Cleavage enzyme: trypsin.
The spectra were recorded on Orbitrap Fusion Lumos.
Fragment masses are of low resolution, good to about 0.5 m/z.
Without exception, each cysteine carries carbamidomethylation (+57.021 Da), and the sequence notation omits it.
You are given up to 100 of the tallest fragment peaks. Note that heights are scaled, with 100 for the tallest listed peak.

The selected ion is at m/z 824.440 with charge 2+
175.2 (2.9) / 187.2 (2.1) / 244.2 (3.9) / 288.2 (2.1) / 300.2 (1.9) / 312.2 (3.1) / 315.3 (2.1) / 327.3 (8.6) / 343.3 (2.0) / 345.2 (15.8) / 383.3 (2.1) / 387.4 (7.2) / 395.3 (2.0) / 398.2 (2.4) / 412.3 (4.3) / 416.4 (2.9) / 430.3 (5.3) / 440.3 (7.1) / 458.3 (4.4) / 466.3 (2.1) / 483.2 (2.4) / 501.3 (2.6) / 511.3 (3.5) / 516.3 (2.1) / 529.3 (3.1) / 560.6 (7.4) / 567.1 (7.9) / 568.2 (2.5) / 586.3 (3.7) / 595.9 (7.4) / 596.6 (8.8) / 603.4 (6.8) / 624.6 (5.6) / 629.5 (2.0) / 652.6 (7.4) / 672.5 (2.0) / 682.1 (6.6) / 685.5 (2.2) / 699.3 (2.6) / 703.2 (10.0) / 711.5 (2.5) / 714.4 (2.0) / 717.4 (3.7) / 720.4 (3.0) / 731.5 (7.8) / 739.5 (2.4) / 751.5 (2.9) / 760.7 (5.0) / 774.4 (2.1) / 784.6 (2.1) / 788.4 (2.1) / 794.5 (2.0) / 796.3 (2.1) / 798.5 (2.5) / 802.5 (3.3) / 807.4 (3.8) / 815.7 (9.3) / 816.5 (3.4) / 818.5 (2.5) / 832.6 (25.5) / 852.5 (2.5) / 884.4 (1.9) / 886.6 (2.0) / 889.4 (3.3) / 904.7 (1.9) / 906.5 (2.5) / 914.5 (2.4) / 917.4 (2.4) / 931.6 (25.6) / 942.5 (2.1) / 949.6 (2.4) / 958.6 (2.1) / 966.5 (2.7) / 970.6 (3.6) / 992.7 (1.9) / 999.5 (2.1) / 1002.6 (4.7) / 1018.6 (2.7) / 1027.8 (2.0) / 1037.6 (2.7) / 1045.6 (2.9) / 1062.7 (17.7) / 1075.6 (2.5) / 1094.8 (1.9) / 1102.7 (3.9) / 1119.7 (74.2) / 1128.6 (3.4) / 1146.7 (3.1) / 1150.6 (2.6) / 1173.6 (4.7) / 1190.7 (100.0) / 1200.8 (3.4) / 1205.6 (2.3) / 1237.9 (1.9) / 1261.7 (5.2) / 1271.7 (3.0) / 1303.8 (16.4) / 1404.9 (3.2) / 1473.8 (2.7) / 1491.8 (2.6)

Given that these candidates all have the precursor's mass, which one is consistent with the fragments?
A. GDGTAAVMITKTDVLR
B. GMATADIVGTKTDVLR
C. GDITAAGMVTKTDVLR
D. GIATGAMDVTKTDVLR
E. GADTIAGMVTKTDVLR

The peptide is GADTIAGMVTKTDVLR (E).

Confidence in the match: 99%
Fragment ions: y1+ at 175.2; b3+ at 244.2; y2+ at 288.2; b4-H2O+ at 327.3; b4+ at 345.2; y3+ at 387.4; a5+ at 430.3; b5-H2O+ at 440.3; b5+ at 458.3; a6+ at 501.3; b6-H2O+ at 511.3; b6+ at 529.3; y11++ at 595.9; y5+ at 603.4; b8-H2O+ at 699.3; y13++ at 703.2; b8+ at 717.4; y6+ at 731.5; a9+ at 788.4; b9-H2O+ at 798.5; precursor-H2O++ at 815.7; y7+ at 832.6; b10+ at 917.4; y8+ at 931.6; y9+ at 1062.7; y10-NH3+ at 1102.7; y10+ at 1119.7; b12-H2O+ at 1128.6; b12+ at 1146.7; y11+ at 1190.7; b13+ at 1261.7; y12+ at 1303.8; y13+ at 1404.9; b15+ at 1473.8